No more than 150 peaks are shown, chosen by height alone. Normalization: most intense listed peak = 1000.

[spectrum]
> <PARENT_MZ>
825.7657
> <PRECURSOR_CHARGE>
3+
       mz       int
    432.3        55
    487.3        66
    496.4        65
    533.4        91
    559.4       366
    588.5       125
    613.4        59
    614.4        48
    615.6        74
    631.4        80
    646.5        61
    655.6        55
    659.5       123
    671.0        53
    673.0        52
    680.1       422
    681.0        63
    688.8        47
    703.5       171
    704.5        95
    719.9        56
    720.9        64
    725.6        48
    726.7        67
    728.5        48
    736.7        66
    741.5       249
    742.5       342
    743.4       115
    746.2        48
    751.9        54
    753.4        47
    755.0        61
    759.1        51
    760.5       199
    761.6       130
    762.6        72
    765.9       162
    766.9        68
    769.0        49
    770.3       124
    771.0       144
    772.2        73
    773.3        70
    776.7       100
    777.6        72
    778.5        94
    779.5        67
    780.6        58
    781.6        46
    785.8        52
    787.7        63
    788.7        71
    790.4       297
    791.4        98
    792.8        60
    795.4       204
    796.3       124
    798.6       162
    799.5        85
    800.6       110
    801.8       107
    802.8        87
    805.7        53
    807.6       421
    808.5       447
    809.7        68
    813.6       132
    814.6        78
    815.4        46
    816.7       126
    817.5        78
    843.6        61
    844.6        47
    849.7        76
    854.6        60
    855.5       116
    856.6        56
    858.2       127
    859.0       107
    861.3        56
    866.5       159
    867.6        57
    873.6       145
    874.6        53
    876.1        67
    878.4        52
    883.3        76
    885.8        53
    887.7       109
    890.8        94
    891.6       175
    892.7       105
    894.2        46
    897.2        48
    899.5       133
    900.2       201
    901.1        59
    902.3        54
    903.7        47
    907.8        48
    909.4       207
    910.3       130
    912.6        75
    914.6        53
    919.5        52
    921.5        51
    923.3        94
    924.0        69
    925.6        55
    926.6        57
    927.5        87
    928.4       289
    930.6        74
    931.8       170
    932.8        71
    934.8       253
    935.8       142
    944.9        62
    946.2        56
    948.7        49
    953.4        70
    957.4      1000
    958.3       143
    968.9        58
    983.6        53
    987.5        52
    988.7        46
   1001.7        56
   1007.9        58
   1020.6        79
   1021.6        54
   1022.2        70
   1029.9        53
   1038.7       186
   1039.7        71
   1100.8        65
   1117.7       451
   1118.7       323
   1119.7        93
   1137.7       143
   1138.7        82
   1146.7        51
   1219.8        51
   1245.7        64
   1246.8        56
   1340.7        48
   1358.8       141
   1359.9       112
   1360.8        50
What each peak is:
- 487.3: y5
- 559.4: y11++
- 588.5: y6
- 631.4: b6
- 659.5: y7
- 680.1: b13++
- 742.5: y8-H2O
- 743.4: y8-H2O iso1
- 760.5: y8
- 855.5: y9-H2O
- 873.6: y9
- 874.6: y9 iso1
- 887.7: y17++
- 900.2: b17-H2O++
- 909.4: b17++
- 923.3: y18++
- 1020.6: y10
- 1021.6: y10 iso1
- 1117.7: y11
- 1118.7: y11 iso1
- 1245.7: b12
- 1246.8: b12 iso1
- 1358.8: b13
- 1359.9: b13 iso1
Peptide: IELSGMAQTSINLPFITATADGPK
Confidence: fairly high
Calculated mass: 2474.2727 Da
Explained intensity: 25%
Cleavages seen: 10 of 23
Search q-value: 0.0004
Residues the ladder does not order: I1-M6, Q8-N12, A20-K24

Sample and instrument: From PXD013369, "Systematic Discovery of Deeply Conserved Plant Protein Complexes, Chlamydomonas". The sample was taken from Chlamydomonas reinhardtii. Recorded for this sample: run type: fraction series; strain: UTEX 2337 (cell wall-less); material: whole cells; extract: nuclear extract (CelLytic PN kit); method: size exclusion fractionation (BioSep-SEC-s4000), Orbitrap Fusion; fraction: 27. The protease here was trypsin. Fragment tolerance: 0.5 m/z.